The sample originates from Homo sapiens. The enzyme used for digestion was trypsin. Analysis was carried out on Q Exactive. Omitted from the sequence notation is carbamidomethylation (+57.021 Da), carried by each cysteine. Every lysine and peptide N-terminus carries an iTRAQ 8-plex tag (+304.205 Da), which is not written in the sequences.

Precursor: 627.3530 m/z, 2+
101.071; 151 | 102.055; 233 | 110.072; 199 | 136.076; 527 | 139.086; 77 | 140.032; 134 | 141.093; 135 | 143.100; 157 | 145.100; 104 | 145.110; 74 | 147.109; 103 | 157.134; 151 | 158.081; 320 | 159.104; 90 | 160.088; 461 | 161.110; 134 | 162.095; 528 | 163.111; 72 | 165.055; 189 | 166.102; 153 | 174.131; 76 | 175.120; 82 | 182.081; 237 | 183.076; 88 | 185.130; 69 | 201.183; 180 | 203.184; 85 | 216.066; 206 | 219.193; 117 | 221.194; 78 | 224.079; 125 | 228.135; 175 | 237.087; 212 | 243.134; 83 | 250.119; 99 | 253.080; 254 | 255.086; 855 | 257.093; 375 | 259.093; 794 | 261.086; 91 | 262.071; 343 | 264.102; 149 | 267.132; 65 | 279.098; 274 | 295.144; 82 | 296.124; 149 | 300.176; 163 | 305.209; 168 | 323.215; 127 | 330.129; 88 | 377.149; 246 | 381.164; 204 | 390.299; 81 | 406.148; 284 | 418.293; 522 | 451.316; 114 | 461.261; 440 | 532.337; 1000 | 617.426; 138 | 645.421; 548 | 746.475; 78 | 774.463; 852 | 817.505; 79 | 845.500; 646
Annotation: 182.081: y1, 296.124: y2, 418.293: b1, 532.337: b2, 645.421: b3, 774.463: b4, 845.500: b5, 279.098: y2-NH3, 390.299: a1, 617.426: a3, 817.505: a5, 102.055: imm(E), 136.076: imm(Y), 305.209: whole tag
Best match: LNLEAINY
Est. probability: 0.99
Elemental formula: C50[13C]7H92N13[15N]O17; Monoisotopic mass: 1252.6970 Da; Error: -4.4 ppm; Matched intensity: 36%; Bonds covered: 7 of 7; From protein: Galectin-1 (LGALS1, P09382); Location: 113-120; Organism: Homo sapiens; Measured neutral mass: 1252.691 Da; Peptide ends: one end was not made by the enzyme; Residues whose order the peaks leave open: none